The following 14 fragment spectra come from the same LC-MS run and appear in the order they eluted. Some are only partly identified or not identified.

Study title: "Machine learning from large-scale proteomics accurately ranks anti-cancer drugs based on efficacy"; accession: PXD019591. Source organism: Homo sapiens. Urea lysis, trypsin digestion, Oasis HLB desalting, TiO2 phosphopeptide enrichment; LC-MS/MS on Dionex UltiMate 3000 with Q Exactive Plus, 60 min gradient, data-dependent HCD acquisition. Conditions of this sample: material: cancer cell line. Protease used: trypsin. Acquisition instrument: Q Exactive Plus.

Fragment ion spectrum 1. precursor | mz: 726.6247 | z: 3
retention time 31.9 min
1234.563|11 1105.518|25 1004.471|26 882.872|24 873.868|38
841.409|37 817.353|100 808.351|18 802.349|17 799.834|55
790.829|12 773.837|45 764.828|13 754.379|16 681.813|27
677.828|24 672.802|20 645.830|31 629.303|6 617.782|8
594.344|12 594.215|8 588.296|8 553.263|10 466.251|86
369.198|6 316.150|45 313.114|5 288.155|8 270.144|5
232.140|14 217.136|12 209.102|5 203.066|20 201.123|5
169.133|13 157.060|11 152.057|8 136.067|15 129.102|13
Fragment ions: 203.066 = b2 | 232.140 = y2 | 288.155 = a3 | 316.150 = b3 | 369.198 = y3 | 466.251 = y4 | 553.263 = y9^2+ | 594.344 = y5 | 617.782 = y10^2+ | 672.802 = y11-H2O^2+ | 681.813 = y11^2+ | 754.379 = y6 | 773.837 = y13-H3PO4^2+ | 817.353 = y14-H3PO4^2+ | 841.409 = y7 | 882.872 = y15-H3PO4^2+ | 1004.471 = y8 | 1105.518 = y9 | 1234.563 = y10
Candidates: {"SDIMSS(ph)DQETYSC(cam)KPHGR": "95%"}
Intensity explained: 63%
Protein: Centrosomal protein of 170 kDa (CEP170, Q5SW79)

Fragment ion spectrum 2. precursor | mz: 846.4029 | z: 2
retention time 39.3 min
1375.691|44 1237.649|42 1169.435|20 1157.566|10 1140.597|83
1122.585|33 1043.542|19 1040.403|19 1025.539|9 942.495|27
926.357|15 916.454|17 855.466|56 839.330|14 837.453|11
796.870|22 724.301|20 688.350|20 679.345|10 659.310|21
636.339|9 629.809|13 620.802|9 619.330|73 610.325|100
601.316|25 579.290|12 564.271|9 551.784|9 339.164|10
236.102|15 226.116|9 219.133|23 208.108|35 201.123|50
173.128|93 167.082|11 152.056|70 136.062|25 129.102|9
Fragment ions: 173.128 = a2 | 201.123 = b2 | 219.133 = y2 | 610.325 = y13-H2O^2+ | 619.330 = y13^2+ | 688.350 = b15-H3PO4^2+ | 837.453 = y9-H2O | 855.466 = y9 | 942.495 = y10 | 1025.539 = y11-H2O | 1043.542 = y11 | 1122.585 = y12-H2O | 1140.597 = y12 | 1237.649 = y13 | 1375.691 = b15-H3PO4
Candidates: {"TVSS(ph)PPTSPRPGSAATV": "70%", "TVS(ph)SPPTSPRPGSAATV": "10%", "T(ph)VSSPPTSPRPGSAATV": "10%"}
The fragments leave the site open.
Protein: Signal recognition particle subunit SRP72 (SRP72, O76094)

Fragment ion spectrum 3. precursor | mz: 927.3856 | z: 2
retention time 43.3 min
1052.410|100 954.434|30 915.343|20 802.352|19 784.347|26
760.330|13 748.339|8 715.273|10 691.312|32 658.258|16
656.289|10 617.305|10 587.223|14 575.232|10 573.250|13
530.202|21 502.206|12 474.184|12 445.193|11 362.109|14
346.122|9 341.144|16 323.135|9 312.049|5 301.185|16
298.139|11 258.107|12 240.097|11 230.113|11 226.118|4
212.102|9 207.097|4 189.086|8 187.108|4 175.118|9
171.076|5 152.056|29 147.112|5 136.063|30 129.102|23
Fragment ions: 187.108 = b2 | 189.086 = y2-H2O | 207.097 = y2 | 212.102 = int(QT-H2O) | 226.118 = int(QP) | 230.113 = int(QT) | 240.097 = int(EQ-H2O) | 258.107 = int(EQ) | 298.139 = b3-H2O | 346.122 = int(SEE) | 362.109 = int(PPS(ph)) | 445.193 = b4 | 474.184 = int(SEEQ) | 530.202 = int(PPS(ph)PA) | 573.250 = b5 | 587.223 = int(PPS(ph)PAG) | 656.289 = b6-H2O | 691.312 = y8 | 760.330 = y9-H3PO4 | 784.347 = b7-H2O | 802.352 = b7 | 954.434 = y11-H3PO4 | 1052.410 = y11
Candidates: {"VSEEQTQPPS(ph)PAGAGMST": "90%"}
Intensity explained: 63%
Protein: Gamma-interferon-inducible protein 16 (IFI16, Q16666)

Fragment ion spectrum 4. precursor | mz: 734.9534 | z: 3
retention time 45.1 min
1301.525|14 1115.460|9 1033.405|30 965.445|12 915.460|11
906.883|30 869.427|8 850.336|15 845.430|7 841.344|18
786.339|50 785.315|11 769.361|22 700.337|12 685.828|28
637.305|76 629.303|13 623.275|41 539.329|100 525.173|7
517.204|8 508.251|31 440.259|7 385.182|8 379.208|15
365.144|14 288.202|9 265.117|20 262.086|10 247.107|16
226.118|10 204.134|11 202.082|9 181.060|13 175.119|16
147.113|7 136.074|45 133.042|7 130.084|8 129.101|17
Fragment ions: 136.074 = Y immonium | 175.119 = y1 | 265.117 = a2 | 379.208 = y3 | 508.251 = y4 | 623.275 = y5 | 786.339 = y6 | 850.336 = y14-H3PO4^2+ | 906.883 = y15-H3PO4^2+
Candidates: {"EYIEREES(ph)DGEYDEFGR": "90%"}
Intensity explained: 33%
Protein: Zinc finger Ran-binding domain-containing protein 2 (ZRANB2, O95218)

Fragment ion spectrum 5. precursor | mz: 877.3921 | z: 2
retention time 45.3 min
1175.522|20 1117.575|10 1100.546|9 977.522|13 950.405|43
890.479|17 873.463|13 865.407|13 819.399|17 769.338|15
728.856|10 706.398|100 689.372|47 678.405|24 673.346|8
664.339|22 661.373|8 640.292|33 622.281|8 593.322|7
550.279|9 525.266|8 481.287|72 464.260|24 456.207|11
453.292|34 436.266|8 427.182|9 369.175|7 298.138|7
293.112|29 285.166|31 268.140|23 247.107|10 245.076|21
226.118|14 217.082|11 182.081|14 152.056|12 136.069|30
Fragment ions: 182.081 = y1 | 217.082 = int(DE-CO) | 226.118 = int(PQ) | 245.076 = int(DE) | 268.140 = b2-NH3 | 285.166 = b2 | 293.112 = y2-H2O | 453.292 = a4 | 464.260 = b4-NH3 | 481.287 = b4 | 673.346 = b13-H3PO4^2+ | 678.405 = a6 | 689.372 = b6-NH3 | 706.398 = b6 | 873.463 = b8-NH3 | 890.479 = b8 | 950.405 = y9-H3PO4 | 977.522 = b9 | 1117.575 = b11-H3PO4 | 1175.522 = y11-H3PO4
Candidates: {"QRPVPQPSSAS(ph)LDEY": "80%", "QRPVPQPSS(ph)ASLDEY": "20%"}
The fragments leave the site open.
Protein: Insulin receptor substrate 2 (IRS2, Q9Y4H2)

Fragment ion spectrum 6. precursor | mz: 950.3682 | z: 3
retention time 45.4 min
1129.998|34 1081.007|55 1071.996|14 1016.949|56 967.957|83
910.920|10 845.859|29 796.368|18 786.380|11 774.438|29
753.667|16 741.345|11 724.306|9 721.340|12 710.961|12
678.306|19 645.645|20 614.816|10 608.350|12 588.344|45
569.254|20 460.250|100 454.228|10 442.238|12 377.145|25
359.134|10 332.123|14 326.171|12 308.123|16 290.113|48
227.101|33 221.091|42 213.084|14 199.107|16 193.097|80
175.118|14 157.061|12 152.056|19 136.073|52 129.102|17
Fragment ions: 136.073 = Y immonium | 175.118 = y1 | 193.097 = a2 | 199.107 = int(PE-CO) | 213.084 = int(PD) | 221.091 = b2 | 227.101 = int(PE) | 290.113 = b3-H2O | 308.123 = b3 | 326.171 = int(PDI) | 377.145 = b4-H2O | 442.238 = y4-H2O | 454.228 = int(PDIQ) | 460.250 = y4 | 569.254 = int(PDIQD) | 588.344 = y5 | 614.816 = y12-H3PO4^2+ | 774.438 = y7
Candidates: {"GYSSPEPDIQDS(ph)S(ph)GS(ph)EAQSVKPSTR": "25%", "GYSS(ph)PEPDIQDS(ph)SGS(ph)EAQSVKPSTR": "20%", "GYSS(ph)PEPDIQDSS(ph)GS(ph)EAQSVKPSTR": "20%"}
The fragments leave the site open.

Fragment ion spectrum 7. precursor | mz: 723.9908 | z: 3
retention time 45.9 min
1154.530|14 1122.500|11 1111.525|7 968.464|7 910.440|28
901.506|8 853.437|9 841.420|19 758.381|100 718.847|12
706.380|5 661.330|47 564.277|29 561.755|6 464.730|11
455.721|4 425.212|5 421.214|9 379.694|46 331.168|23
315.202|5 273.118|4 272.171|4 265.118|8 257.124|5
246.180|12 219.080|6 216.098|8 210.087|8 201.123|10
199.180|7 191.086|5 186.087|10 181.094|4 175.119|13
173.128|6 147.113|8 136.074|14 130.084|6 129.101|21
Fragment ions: 136.074 = Y immonium | 173.128 = a2 | 175.119 = y1 | 186.087 = int(QG) | 191.086 = int(SM-CO) | 201.123 = b2 | 216.098 = int(SQ) | 219.080 = int(SM) | 257.124 = int(QGA) | 273.118 = int(SQG) | 331.168 = y5^2+ | 379.694 = y6^2+ | 421.214 = y7-H3PO4^2+ | 464.730 = y8-H3PO4^2+ | 564.277 = y4 | 661.330 = y5 | 758.381 = y6 | 841.420 = y7-H3PO4
Candidates: {"LSMSQGAVANANST(ph)PPPYER": "85%"}
Intensity explained: 64%
Protein: RNA-binding protein 14 (RBM14, Q96PK6)

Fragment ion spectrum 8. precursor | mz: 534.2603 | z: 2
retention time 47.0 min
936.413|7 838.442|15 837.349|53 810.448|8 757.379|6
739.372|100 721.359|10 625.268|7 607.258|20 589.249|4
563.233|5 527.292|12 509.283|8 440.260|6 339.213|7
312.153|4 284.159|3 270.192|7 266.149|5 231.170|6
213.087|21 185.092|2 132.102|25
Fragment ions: 132.102 = y1 | 185.092 = int(SP) | 213.087 = int(PD) | 231.170 = y2 | 270.192 = b2 | 312.153 = int(PDV) | 339.213 = b3-H3PO4 | 440.260 = b4-H3PO4 | 527.292 = b5-H3PO4 | 607.258 = b5-H2O | 625.268 = b5 | 739.372 = b7-H3PO4 | 837.349 = b7 | 838.442 = b8-H3PO4 | 936.413 = b8
Candidates: {"RLS(ph)TSPDVI": "80%", "RLSTS(ph)PDVI": "15%", "RLST(ph)SPDVI": "5%"}
The fragments leave the site open.
Protein: Ubiquitin-conjugating enzyme E2 J1 (UBE2J1, Q9Y385)

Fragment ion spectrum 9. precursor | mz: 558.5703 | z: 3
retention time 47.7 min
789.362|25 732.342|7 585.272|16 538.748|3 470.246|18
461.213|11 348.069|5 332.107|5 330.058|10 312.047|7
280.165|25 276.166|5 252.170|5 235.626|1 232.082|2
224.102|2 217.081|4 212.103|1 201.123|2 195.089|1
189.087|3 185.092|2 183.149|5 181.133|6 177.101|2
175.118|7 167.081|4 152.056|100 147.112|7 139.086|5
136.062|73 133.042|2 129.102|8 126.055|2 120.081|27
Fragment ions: 120.081 = F immonium | 167.081 = b2-H2O | 175.118 = y1 | 185.092 = b2 | 235.626 = y4^2+ | 276.166 = y2 | 280.165 = b3-H2O | 470.246 = y4 | 538.748 = y10-H2O^2+ | 585.272 = y5 | 732.342 = y6 | 789.362 = y7
Candidates: {"SPIS(ph)N(deam)GTFGFDGHTR": "85%"}
Intensity explained: 34%
Protein: Sodium-dependent phosphate transporter 2 (SLC20A2, Q08357)

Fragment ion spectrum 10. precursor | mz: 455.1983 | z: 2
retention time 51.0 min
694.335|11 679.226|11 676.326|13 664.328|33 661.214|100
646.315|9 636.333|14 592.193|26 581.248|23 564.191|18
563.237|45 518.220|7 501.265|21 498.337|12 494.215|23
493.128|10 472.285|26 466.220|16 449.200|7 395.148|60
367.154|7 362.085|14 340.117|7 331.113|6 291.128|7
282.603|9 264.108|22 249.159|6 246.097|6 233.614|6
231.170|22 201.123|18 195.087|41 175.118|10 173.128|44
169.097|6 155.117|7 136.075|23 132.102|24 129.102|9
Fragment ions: 173.128 = int(SL-CO) | 195.087 = b2 | 201.123 = int(SL) | 231.170 = y2 | 264.108 = b3-H3PO4 | 291.128 = b6-H3PO4^2+ | 331.113 = b6-H2O^2+ | 340.117 = b6^2+ | 362.085 = b3 | 395.148 = b4-H3PO4 | 493.128 = b4 | 494.215 = b5-H3PO4 | 581.248 = b6-H3PO4 | 592.193 = b5 | 661.214 = b6-H2O | 679.226 = b6 | 694.335 = b7-H3PO4
Candidates: {"HGS(ph)MVSLV": "99%"}
Intensity explained: 57%
Protein: Ceramide transfer protein (CERT1, Q9Y5P4)

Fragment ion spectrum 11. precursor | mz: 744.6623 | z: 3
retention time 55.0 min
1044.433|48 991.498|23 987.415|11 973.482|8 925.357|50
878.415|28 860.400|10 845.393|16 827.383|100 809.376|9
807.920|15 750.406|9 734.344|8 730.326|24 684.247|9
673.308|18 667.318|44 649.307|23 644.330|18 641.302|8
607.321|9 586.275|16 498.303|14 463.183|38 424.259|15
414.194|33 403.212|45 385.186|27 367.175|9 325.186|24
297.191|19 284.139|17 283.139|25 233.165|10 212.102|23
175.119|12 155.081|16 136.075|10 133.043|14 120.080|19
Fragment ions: 133.043 = C(cam) immonium | 155.081 = int(PG) | 175.119 = y1 | 212.102 = int(PGG) | 283.139 = int(PGQ) | 284.139 = b2 | 325.186 = int(PGGL) | 367.175 = b3-H2O | 385.186 = b3 | 403.212 = y3 | 414.194 = y9-H3PO4^2+ | 463.183 = y9^2+ | 586.275 = y6-H3PO4 | 649.307 = b6-H2O | 667.318 = b6 | 673.308 = y7-H3PO4 | 684.247 = y6 | 730.326 = y8-H3PO4 | 734.344 = y16-H3PO4^2+ | 827.383 = y9-H3PO4 | 860.400 = b9-H2O | 878.415 = b9 | 925.357 = y9 | 973.482 = b10-H2O | 987.415 = y10-H3PO4 | 991.498 = b10 | 1044.433 = y11-H3PO4
Candidates: {"PWTPGQPGGLVGC(cam)PGSGGS(ph)PMR": "99%"}
Intensity explained: 80%
Protein: Insulin receptor substrate 2 (IRS2, Q9Y4H2)

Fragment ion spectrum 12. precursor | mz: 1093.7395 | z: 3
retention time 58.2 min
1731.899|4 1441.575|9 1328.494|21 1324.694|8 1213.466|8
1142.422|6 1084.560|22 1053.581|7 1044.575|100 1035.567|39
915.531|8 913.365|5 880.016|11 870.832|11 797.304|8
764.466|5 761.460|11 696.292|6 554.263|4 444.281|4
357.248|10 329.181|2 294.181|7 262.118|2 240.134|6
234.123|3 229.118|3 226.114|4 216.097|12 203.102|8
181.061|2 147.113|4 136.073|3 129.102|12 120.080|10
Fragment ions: 120.080 = F immonium | 216.097 = b2 | 294.181 = y2 | 329.181 = b3 | 554.263 = y4 | 696.292 = b6 | 797.304 = b14-H3PO4^2+ | 870.832 = b15-H3PO4^2+ | 913.365 = y7 | 1142.422 = y9 | 1213.466 = y10 | 1328.494 = y11 | 1441.575 = y12
Candidates: {"SQLDDHPES(ph)DDEENFIDANDDEDMEKF": "90%"}
Intensity explained: 28%
Protein: CCAAT/enhancer-binding protein zeta (CEBPZ, Q03701)

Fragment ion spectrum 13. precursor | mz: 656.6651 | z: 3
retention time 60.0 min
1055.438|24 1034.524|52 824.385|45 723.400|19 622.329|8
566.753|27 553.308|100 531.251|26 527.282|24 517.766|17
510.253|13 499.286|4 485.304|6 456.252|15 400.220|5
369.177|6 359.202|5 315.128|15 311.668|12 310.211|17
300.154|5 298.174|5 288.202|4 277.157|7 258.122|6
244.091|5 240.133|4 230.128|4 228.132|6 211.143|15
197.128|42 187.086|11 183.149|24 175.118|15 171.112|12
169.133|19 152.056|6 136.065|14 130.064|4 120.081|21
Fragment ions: 169.133 = int(PV-CO) | 171.112 = b2 | 175.118 = y1 | 183.149 = int(IP-CO) | 197.128 = int(PV) | 211.143 = int(IP) | 228.132 = int(NI) | 244.091 = int(EN) | 277.157 = y5^2+ | 298.174 = int(PLS) | 300.154 = b3 | 310.211 = int(IPV) | 311.668 = y6-H3PO4^2+ | 315.128 = int(AEN) | 359.202 = y3 | 369.177 = y7-H3PO4^2+ | 456.252 = y4 | 499.286 = a5 | 510.253 = b5-NH3 | 517.766 = y10-H3PO4^2+ | 527.282 = b5 | 553.308 = y5 | 566.753 = y10^2+ | 622.329 = y6-H3PO4 | 723.400 = b7 | 824.385 = y8-H3PO4 | 1034.524 = y10-H3PO4
Candidates: {"VAENIPVIPLSDS(ph)PPPSR": "99%"}
Intensity explained: 80%
Protein: NK-tumor recognition protein (NKTR, P30414)

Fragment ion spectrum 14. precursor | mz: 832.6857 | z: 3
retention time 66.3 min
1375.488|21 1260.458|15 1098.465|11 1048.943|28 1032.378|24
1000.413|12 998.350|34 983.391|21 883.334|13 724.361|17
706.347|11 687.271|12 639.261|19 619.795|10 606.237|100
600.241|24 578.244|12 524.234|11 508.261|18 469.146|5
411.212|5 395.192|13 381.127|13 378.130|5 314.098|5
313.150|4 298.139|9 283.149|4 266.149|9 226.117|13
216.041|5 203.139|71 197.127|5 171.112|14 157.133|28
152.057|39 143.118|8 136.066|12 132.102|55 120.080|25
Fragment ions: 120.080 = F immonium | 132.102 = y1 | 143.118 = int(VA-CO) | 171.112 = int(VA) | 203.139 = y2 | 226.117 = int(PQ) | 266.149 = int(PPA) | 283.149 = b3-H3PO4 | 298.139 = int(PAE) | 378.130 = int(DDF) | 381.127 = b3 | 395.192 = int(PPAE) | 508.261 = b5-H3PO4 | 524.234 = int(PPAEE) | 578.244 = a5 | 606.237 = b5 | 639.261 = int(PPAEED) | 687.271 = b12^2+ | 983.391 = b9-NH3 | 1000.413 = b9 | 1032.378 = b18-H2O^2+ | 1048.943 = b19-H3PO4^2+ | 1098.465 = b20-H3PO4^2+
Candidates: {"GRS(ph)PQPPAEEDEDDFDDTLVAI": "90%"}
Intensity explained: 67%
Protein: Heterogeneous nuclear ribonucleoprotein U-like protein 1 (HNRNPUL1, Q9BUJ2)